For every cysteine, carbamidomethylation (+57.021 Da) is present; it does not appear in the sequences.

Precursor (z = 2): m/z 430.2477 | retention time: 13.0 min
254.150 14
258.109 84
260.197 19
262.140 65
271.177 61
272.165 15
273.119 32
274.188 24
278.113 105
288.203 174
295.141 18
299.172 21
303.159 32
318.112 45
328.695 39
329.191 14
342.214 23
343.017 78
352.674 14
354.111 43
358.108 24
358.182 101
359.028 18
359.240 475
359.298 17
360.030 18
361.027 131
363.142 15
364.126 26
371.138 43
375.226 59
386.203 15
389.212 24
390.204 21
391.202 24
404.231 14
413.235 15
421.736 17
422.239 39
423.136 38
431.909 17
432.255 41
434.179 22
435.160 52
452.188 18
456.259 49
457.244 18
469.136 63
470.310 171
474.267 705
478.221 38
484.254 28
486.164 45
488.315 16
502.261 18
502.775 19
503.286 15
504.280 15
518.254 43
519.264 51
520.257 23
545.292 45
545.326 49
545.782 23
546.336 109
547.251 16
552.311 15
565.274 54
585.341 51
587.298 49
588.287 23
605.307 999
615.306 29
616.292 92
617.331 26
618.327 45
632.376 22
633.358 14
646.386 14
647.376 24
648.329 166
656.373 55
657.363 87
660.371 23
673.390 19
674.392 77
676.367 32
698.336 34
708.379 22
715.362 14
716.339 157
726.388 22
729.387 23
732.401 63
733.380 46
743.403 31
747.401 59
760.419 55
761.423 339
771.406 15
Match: VSQGLLDK
Match confidence: 90%
PTMs: none; Theoretical neutral mass: 858.4811 Da; Precursor mass error: -0.3 ppm; Explained intensity: 6%; Bonds covered: 6 of 7; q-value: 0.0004
Matched peaks:
| m/z | ion |
|---|---|
| 262.140 | y2 |
| 375.226 | y3 |
| 421.736 | p-17^2 |
| 488.315 | y4 |
| 545.326 | y5 |
| 656.373 | y6-17 |
| 673.390 | y6 |
| 743.403 | y7-17 |
| 760.419 | y7 |

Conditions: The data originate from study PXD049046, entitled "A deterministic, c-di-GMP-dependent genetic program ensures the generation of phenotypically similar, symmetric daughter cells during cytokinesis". The sample was prepared from Myxococcus xanthus. Recorded for this sample: material: cells; treatment: biotin 100 µM and cephalexin 35 µg/ml; time: 4 h; medium: 1% CTT liquid medium; extract: streptavidin enrichment of biotinylated proteins, on-bead tryptic digest. Enzyme: trypsin. Fragment spectra were generated by HCD and measured on Orbitrap Exploris 480.